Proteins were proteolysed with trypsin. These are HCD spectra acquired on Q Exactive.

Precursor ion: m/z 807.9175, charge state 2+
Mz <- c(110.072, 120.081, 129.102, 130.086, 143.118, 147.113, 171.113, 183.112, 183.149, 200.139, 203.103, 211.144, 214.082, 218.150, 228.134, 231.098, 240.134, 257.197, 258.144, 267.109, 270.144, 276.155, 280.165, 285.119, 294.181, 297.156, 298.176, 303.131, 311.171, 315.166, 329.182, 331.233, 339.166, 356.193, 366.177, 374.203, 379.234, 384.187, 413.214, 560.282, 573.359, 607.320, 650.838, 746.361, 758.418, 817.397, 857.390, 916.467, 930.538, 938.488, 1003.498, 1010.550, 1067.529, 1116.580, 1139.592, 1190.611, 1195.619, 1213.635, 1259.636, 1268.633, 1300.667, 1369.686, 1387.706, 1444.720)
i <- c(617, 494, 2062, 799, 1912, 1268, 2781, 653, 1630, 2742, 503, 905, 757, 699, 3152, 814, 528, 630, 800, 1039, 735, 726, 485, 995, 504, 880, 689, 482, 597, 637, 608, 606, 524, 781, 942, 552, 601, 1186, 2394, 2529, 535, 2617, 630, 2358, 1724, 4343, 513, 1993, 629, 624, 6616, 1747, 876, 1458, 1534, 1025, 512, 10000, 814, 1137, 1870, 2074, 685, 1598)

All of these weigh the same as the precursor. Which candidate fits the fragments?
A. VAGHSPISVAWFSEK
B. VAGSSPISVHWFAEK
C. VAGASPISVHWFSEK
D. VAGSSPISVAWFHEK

Answer: D (VAGSSPISVAWFHEK).

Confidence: near certain
Labelled peaks: 110.072 is immonium H | 120.081 is immonium F | 129.102 is y1-H2O | 130.086 is y1-NH3 | 143.118 is a2 | 147.113 is y1 | 171.113 is b2 | 183.149 is int PI-CO | 200.139 is a3 | 211.144 is int PI | 228.134 is b3 | 258.144 is y2-H2O | 267.109 is int HE | 276.155 is y2 | 280.165 is int SPI-H2O | 297.156 is b4-H2O | 298.176 is int SPI | 303.131 is int AGSS | 315.166 is b4 | 384.187 is b5-H2O | 413.214 is y3 | 560.282 is y4 | 607.320 is y10++ | 650.838 is y11++ | 746.361 is y5 | 817.397 is y6 | 916.467 is y7 | 1003.498 is y8 | 1116.580 is y9 | 1195.619 is y10-H2O | 1213.635 is y10 | 1300.667 is y11 | 1369.686 is y12-H2O | 1387.706 is y12 | 1444.720 is y13